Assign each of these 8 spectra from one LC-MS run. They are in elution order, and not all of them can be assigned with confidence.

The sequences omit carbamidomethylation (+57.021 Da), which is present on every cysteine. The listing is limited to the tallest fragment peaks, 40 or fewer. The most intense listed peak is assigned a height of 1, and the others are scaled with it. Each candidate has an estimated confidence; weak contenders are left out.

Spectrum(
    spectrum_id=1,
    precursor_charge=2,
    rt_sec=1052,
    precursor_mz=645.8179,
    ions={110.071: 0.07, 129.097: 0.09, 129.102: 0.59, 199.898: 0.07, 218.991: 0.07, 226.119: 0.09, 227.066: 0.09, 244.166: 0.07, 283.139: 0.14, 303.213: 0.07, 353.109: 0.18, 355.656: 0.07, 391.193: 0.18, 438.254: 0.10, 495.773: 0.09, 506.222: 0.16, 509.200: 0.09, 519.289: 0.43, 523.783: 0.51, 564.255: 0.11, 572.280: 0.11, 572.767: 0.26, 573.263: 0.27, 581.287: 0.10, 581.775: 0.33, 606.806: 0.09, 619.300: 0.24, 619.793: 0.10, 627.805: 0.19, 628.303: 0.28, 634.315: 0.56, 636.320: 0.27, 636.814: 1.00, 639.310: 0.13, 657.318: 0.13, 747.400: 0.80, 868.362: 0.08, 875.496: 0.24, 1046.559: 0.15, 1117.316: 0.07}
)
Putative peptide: EN[+0.9840]GNKLDSERK
Estimated confidence: almost certain, 99%
Elemental formula: C51H87N17O22
Calculated monoisotopic mass: 1289.6212 Da
Bond coverage: 7 of 10
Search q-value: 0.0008
Neutral mass: 1289.621 Da
Labelled peaks: y1-18 (129.10) | b2-18 (227.07) | y2 (303.21) | y7(2+) (438.25) | y4 (519.29) | y9(2+) (523.78) | b10-17(2+) (564.26) | b10(2+) (572.77) | y5 (634.32) | parent-18(2+) (636.81) | b6-18 (639.31) | b6 (657.32) | y6 (747.40) | y7 (875.50) | y9 (1046.56)

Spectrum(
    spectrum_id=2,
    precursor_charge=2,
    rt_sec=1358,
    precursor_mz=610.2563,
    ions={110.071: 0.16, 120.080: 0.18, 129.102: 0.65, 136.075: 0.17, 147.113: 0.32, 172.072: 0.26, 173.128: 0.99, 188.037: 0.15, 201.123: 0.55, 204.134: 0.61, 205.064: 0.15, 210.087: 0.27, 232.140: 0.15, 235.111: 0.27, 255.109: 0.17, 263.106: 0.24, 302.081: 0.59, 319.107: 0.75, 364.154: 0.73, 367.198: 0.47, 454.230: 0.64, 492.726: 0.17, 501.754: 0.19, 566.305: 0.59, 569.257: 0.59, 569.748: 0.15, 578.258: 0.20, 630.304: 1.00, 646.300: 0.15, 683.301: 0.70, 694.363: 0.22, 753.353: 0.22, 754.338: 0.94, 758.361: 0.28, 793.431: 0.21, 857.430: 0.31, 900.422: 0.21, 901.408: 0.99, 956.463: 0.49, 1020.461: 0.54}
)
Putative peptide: NGM[+15.9949]FANN[+0.9840]SYGK
Estimated confidence: highly likely, 95%
Alternatives: NGM[+15.9949]FAN[+0.9840]NSYGK, less likely, 5%
Same sequence; the site is what is uncertain.
Elemental formula: C51H74N14O19S
Calculated monoisotopic mass: 1218.4975 Da
Bond coverage: 9 of 10
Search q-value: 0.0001
Neutral mass: 1218.498 Da
Labelled peaks under the best match: Imm-F (120.08) | y1-18 (129.10) | Imm-Y (136.08) | y1 (147.11) | b2 (172.07) | y2 (204.13) | internal-GM[+15.9949] (205.06) | b3-64 (255.11) | b3-17 (302.08) | b3 (319.11) | y3 (367.20) | y4 (454.23) | y5 (569.26) | parent-64(2+) (578.26) | y6 (683.30) | y7 (754.34) | y8 (901.41)

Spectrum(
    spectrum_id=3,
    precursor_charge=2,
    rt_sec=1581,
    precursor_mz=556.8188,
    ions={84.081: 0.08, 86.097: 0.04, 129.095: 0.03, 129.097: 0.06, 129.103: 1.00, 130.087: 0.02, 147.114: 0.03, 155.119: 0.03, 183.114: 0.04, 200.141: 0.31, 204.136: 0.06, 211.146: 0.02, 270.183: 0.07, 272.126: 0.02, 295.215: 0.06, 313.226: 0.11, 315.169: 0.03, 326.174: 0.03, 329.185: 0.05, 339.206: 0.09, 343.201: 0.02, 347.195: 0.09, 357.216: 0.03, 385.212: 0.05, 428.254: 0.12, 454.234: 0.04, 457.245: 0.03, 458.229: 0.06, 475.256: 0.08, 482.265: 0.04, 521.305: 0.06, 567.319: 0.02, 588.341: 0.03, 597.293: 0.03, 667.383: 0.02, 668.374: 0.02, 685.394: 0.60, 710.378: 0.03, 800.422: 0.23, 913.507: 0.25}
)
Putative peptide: AKIDPLQE[+14.0157]GK
Estimated confidence: highly likely, 90%
Elemental formula: C49H85N13O16
Calculated monoisotopic mass: 1111.6237 Da
Bond coverage: 9 of 9
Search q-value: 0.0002
Neutral mass: 1111.623 Da
Labelled peaks: Imm-K-17 (84.08) | Imm-L/I (86.10) | y1-18 (129.10) | y1-17 (130.09) | y1 (147.11) | b2-17 (183.11) | b2 (200.14) | y2 (204.14) | internal-PL (211.15) | internal-QE[+14.0157] (272.13) | b3-18 (295.22) | b3 (313.23) | internal-IDP (326.17) | y3-18 (329.19) | internal-PLQ (339.21) | y6(2+) (343.20) | y3 (347.20) | internal-KID (357.22) | internal-LQE[+14.0157] (385.21) | b4 (428.25) | internal-DPLQ (454.23) | y4-18 (457.25) | y4-17 (458.23) | y4 (475.26) | internal-PLQE[+14.0157] (482.27) | y9(2+) (521.31) | y5 (588.34) | y6-18 (667.38) | y6 (685.39) | y7 (800.42) | y8 (913.51)

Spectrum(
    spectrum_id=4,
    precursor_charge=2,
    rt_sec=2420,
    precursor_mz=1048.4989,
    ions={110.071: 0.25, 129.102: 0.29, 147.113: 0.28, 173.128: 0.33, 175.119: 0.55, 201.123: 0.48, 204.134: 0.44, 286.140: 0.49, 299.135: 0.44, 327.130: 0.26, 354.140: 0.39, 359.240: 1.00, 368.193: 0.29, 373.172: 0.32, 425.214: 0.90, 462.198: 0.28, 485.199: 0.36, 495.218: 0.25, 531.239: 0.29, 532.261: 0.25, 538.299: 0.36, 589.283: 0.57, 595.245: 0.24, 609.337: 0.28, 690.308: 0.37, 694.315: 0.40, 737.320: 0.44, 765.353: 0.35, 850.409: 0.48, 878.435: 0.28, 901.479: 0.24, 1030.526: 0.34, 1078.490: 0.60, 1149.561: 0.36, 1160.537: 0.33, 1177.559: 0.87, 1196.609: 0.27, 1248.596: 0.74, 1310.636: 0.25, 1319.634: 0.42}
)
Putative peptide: HSEPASQINNVAAGTSLGDLD
Estimated confidence: highly likely, 90%
Elemental formula: C86H138N26O35
Calculated monoisotopic mass: 2094.9818 Da
Bond coverage: 8 of 20
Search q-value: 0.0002
Neutral mass: 2094.983 Da
Labelled peaks: Imm-H (110.07) | internal-LGD (286.14) | b3 (354.14) | internal-SLGD (373.17) | b10-17(2+) (531.24) | y5 (532.26) | b11(2+) (589.28) | b7 (737.32) | b8 (850.41) | b10 (1078.49) | a11 (1149.56) | b11-17 (1160.54) | b11 (1177.56) | b12 (1248.60) | b13 (1319.63)

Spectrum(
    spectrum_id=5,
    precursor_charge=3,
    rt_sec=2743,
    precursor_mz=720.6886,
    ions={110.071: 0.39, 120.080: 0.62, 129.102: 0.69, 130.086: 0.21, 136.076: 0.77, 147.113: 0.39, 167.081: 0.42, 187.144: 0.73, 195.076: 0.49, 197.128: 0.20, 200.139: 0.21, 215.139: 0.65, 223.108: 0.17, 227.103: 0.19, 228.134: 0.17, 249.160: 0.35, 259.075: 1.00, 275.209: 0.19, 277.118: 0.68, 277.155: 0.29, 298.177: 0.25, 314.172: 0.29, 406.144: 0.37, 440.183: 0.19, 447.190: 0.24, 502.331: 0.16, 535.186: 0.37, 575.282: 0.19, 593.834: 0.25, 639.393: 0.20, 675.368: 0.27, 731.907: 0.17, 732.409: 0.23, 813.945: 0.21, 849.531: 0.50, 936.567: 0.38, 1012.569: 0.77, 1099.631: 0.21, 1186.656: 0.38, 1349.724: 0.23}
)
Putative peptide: [-18.0106]-EM[+15.9949]FEYLYSYSPLHNLKK
Estimated confidence: more likely than not, 70%
Neutral mass: 2159.044 Da
Labelled peaks: Imm-H (110.07) | Imm-F (120.08) | y1-18 (129.10) | y1-17 (130.09) | Imm-Y (136.08) | y1 (147.11) | b2-64 (195.08) | internal-NL-28 (200.14) | internal-NL (228.13) | internal-YL-28 (249.16) | b2 (259.08) | y2 (275.21) | internal-FE (277.12) | internal-YL (277.16) | internal-SPL (298.18) | b3 (406.14) | internal-FEY (440.18) | y4 (502.33) | b4 (535.19) | y10(2+) (593.83) | y5 (639.39) | y11(2+) (675.37) | y12(2+) (731.91) | y12(2+) isotope (732.41) | y7 (849.53) | y8 (936.57) | y9 (1099.63) | y10 (1186.66) | y11 (1349.72)

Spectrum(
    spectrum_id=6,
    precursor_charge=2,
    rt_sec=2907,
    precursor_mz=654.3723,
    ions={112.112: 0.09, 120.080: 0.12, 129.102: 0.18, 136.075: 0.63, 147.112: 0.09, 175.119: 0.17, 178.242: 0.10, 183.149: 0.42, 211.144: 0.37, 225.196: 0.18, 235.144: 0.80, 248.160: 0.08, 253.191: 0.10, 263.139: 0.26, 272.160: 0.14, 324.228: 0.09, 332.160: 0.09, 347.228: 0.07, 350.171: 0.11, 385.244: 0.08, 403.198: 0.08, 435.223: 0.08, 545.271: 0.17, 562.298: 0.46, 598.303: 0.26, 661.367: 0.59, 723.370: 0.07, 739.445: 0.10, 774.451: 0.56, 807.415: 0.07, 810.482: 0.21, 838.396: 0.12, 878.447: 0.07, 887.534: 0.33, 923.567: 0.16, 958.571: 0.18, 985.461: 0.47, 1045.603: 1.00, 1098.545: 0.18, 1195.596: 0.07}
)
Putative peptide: YVSALIVPE[+14.0157]FR
Estimated confidence: highly likely, 85%
Elemental formula: C63H98N14O16
Calculated monoisotopic mass: 1306.7285 Da
Bond coverage: 7 of 10
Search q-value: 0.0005
Neutral mass: 1306.730 Da
Labelled peaks: Imm-F (120.08) | Imm-Y (136.08) | y1 (175.12) | a2 (235.14) | b2 (263.14) | internal-SAL (272.16) | b3-18 (332.16) | b3 (350.17) | internal-SALI (385.24) | b4-18 (403.20) | y4-17 (545.27) | y4 (562.30) | y5 (661.37) | y6 (774.45) | y7 (887.53) | y8 (958.57) | y9 (1045.60)

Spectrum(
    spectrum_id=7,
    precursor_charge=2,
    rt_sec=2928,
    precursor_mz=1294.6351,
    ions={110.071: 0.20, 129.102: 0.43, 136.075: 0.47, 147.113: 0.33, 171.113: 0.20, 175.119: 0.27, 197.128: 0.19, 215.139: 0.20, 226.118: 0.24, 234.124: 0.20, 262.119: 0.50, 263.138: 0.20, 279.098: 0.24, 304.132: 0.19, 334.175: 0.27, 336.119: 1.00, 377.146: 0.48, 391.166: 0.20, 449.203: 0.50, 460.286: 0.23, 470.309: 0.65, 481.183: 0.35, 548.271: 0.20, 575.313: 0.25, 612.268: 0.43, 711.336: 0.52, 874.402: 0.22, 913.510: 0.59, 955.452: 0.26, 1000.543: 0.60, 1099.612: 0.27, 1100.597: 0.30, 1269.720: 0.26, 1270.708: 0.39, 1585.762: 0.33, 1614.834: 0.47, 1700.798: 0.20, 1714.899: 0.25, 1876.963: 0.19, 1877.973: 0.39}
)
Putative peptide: DYGLYVYVTEDGLVSPQIDKGQK with an M+1 precursor
Estimated confidence: more likely than not, 75%
Neutral mass: 2587.256 Da (M+1 peak)
Labelled peaks: y1-18 (129.10) | Imm-Y (136.08) | y1 (147.11) | internal-GL (171.11) | internal-PQ (226.12) | internal-YV (263.14) | b2 (279.10) | internal-YGL (334.18) | b3 (336.12) | b4 (449.20) | y4 (460.29) | y5 (575.31) | b5 (612.27) | b6 (711.34) | b7 (874.40) | y8 (913.51) | b8-18 (955.45) | y9 (1000.54) | y10 (1099.61) | y12 (1269.72) | y15 (1614.83) | y17 (1876.96) | y17 isotope (1877.97)

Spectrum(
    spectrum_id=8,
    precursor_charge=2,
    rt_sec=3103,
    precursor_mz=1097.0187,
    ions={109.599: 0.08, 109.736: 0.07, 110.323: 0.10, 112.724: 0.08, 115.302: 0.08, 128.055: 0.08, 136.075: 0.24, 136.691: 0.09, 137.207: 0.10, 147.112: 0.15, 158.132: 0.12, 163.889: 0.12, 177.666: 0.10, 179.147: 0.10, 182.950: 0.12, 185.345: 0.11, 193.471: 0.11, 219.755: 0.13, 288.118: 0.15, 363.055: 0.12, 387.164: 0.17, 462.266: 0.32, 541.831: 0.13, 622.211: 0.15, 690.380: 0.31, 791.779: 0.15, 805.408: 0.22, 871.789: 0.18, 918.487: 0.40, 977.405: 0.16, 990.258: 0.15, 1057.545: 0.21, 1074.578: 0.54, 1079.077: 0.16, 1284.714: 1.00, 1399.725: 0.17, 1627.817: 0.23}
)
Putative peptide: no peptide assigned
Neutral mass: 2192.023 Da

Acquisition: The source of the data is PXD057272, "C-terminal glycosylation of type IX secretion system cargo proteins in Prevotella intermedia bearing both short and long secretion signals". This sample is of Prevotella intermedia ATCC 25611 = DSM 20706 origin. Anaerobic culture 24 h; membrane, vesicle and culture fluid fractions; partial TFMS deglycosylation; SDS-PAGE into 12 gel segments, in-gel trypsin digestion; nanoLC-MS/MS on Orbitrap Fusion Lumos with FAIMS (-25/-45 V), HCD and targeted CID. Proteins were subjected to digestion with trypsin. The experiment used Orbitrap Fusion Lumos as its mass spectrometer.